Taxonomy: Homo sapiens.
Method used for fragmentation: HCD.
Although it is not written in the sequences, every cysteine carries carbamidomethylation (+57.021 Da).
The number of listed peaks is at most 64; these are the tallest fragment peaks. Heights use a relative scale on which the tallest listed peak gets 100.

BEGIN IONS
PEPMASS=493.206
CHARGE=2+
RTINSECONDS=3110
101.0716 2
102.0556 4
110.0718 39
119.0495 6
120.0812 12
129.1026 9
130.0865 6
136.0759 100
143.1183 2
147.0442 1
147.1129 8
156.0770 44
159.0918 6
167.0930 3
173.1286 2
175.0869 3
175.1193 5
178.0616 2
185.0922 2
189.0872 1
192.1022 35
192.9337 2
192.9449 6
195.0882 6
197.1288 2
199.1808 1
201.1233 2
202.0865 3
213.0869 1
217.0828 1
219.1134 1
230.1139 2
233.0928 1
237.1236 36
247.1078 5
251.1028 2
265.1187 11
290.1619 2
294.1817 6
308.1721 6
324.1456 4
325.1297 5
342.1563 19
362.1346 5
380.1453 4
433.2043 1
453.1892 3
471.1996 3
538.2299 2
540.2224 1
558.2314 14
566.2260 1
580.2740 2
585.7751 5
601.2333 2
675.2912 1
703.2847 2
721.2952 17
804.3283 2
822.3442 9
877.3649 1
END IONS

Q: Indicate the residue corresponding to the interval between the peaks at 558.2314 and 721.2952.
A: A gap of 163.0638 fits tyrosine (Y), residue mass 163.0633.

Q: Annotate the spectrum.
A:
m/z 156.0770: y_1
m/z 342.1563: y_2
m/z 471.1996: y_3
m/z 558.2314: y_4
m/z 721.2952: y_5
m/z 822.3442: y_6
m/z 265.1187: b_2
m/z 324.1456: y_2-H2O
m/z 453.1892: y_3-H2O
m/z 540.2224: y_4-H2O
m/z 703.2847: y_5-H2O
m/z 804.3283: y_6-H2O
m/z 247.1078: b_2-H2O
m/z 237.1236: a_2
m/z 189.0872: internal SE-CO
m/z 217.0828: internal SE
m/z 233.0928: internal YS-H2O
m/z 251.1028: internal YS
m/z 362.1346: internal YSE-H2O
m/z 380.1453: internal YSE
m/z 566.2260: internal YSEW
m/z 102.0556: imm(E)
m/z 110.0718: imm(H)
m/z 136.0759: imm(Y)
m/z 159.0918: imm(W)

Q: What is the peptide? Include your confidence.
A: YTYSEWH
Confidence in the match: 0.99

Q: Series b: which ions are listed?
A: b2.

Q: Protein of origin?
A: Desmocollin-2 (DSC2, Q02487), residues 821 to 827 (not unique: other genes encoding it, 1).

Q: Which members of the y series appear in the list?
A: y1, y2, y3, y4, y5 and y6.

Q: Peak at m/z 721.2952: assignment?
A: The annotation at m/z 721.2952 is y_5, which stands for the last 5 residues (YSEWH), charge 1+.